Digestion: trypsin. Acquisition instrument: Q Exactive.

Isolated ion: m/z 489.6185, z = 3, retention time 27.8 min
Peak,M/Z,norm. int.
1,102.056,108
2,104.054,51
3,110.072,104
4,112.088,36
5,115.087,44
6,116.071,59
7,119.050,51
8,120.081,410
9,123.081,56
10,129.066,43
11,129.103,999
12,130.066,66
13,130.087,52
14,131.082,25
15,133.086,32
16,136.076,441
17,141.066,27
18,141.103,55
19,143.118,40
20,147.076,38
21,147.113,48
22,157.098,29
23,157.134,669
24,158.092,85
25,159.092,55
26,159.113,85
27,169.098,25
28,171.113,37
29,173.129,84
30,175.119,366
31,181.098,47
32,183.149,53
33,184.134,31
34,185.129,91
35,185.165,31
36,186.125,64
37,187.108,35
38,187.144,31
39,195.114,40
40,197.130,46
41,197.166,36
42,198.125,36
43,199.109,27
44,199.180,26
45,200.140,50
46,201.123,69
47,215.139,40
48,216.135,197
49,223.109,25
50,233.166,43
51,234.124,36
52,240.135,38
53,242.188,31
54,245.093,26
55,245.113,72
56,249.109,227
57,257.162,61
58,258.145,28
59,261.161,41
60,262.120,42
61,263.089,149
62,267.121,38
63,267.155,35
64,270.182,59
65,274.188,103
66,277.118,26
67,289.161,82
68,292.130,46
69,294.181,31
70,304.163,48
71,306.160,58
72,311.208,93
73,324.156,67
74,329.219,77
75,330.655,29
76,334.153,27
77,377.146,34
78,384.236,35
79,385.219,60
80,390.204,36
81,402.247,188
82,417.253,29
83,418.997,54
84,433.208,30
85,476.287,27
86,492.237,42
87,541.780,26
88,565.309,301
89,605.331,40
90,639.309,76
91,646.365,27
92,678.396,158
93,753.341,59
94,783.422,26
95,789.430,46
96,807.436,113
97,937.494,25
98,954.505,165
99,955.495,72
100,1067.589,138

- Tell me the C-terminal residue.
  R, that is, arginine.

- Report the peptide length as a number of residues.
  Length: 12 residues.

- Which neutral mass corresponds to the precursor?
  That works out to 1465.834 Da: (m/z − 1.00728) × 3.

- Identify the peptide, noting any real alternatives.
  1) AISKLFELYQVR (high)

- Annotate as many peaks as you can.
  Imm-E (102.056), Imm-R-NH3 (112.088), Imm-F (120.081), Imm-Y (136.076), a2 (157.134), y1-NH3 (158.092), y1 (175.119), b2 (185.129), y2-NH3 (257.162), y2 (274.188), internal ISK-H2O (311.208), internal ISK (329.219), y3-H2O (384.236), y3-NH3 (385.219), internal LFE (390.204), y3 (402.247), internal SKLF (476.287), y4 (565.309), y5 (678.396), y6-H2O (789.430), y6 (807.436), y7 (954.505), y8 (1067.589)

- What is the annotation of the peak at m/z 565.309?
  Ion y4 is the peak at m/z 565.309: the last 4 residues (YQVR), charge 1+.

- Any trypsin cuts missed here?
  1 (after K4).

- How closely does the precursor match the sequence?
  Theoretical m/z 489.6170; mass error +3.0 ppm.

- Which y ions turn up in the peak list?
  y1, y2, y3, y4, y5, y6, y7 and y8.